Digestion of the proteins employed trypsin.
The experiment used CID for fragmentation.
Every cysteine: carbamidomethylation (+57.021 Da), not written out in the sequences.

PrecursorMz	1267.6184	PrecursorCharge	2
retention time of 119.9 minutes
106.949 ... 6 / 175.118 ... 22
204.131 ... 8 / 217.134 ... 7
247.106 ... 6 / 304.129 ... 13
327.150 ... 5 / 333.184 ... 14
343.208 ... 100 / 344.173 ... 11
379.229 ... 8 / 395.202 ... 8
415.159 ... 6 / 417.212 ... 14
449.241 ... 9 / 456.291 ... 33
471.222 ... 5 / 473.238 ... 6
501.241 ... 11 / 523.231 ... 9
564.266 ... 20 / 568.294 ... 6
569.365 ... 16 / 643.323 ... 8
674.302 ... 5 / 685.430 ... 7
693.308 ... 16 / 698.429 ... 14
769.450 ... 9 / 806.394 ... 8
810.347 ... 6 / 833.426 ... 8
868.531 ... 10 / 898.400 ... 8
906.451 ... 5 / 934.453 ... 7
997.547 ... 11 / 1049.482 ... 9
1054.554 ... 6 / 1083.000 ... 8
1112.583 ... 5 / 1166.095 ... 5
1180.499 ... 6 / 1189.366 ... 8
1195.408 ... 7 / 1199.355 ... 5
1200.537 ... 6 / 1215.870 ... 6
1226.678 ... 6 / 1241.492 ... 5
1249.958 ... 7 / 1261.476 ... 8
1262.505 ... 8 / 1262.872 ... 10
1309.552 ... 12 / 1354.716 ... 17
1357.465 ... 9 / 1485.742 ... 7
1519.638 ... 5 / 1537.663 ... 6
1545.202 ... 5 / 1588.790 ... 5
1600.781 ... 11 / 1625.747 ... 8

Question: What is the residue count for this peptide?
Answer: 22 residues.

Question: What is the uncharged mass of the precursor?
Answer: Mass (neutral) 2533.222 Da, computed as (m/z − 1.00728) × 2.

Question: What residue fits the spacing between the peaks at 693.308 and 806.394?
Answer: Gap of 113.086 observed, consistent with residue mass 113.084 for leucine or isoleucine (L/I).

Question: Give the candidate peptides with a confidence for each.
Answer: GYTLEELQDMELDEVAELLPAR
Assignment confidence: 99%

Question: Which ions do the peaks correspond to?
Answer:
y3+	343.208
y4+	456.291
y1+	175.118
b5+	564.266
y12+	1354.716
b6+	693.308
y6+	698.429
b4-H2O+	417.212
b3-H2O+	304.129
b11+	1309.552
y14+	1600.781
y8+	868.531
y7+	769.450
b9+	1049.482
b7+	806.394
b8+	934.453
y13+	1485.742
b13+	1537.663
b10+	1180.499
b13-H2O+	1519.638
a8+	906.451
y10+	1112.583

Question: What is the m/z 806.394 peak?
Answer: m/z 806.394 represents b7+, namely the first 7 residues (GYTLEEL), charge 1+.